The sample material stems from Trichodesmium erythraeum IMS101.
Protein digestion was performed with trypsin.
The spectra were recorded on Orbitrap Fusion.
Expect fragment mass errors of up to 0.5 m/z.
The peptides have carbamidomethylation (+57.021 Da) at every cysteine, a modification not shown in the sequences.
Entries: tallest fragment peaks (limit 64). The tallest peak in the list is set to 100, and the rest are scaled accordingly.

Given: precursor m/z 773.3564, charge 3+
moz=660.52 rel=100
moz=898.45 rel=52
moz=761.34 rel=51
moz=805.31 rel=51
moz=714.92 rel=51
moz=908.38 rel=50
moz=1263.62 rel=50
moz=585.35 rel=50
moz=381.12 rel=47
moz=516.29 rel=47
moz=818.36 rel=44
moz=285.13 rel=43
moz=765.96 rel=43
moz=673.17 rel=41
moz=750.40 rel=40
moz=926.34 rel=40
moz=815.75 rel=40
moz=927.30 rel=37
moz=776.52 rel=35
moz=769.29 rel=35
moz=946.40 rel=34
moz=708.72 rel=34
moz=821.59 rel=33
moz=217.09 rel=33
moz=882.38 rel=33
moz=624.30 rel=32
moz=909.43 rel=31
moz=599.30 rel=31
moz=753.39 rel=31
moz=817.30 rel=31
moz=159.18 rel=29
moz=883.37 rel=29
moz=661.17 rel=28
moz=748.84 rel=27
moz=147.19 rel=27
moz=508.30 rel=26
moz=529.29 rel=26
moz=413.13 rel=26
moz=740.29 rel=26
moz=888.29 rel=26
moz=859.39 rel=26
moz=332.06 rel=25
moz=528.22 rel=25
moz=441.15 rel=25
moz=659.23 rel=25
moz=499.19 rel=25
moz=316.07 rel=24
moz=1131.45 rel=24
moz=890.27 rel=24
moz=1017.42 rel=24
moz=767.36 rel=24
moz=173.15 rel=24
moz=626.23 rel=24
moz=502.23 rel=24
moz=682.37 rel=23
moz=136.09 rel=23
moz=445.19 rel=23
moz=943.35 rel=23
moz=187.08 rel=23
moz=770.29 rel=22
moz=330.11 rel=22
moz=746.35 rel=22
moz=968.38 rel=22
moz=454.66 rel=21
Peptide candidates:
  QGVTFHDGTPFNAEAM[Oxidation]AFSFK - high
PTMs: oxidation on M16; Calculated monoisotopic mass: 2317.0474 Da; Mass error: +0.0 ppm; Backbone bonds with an ion: 11 of 20; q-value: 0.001
Ions assigned: 147.19 (y1); 285.13 (b3); 381.12 (y3); 528.22 (y4); 599.30 (y5); 746.35 (y6); 817.30 (y7); 943.35 (b9); 946.40 (y8); 1017.42 (y9); 1131.45 (y10)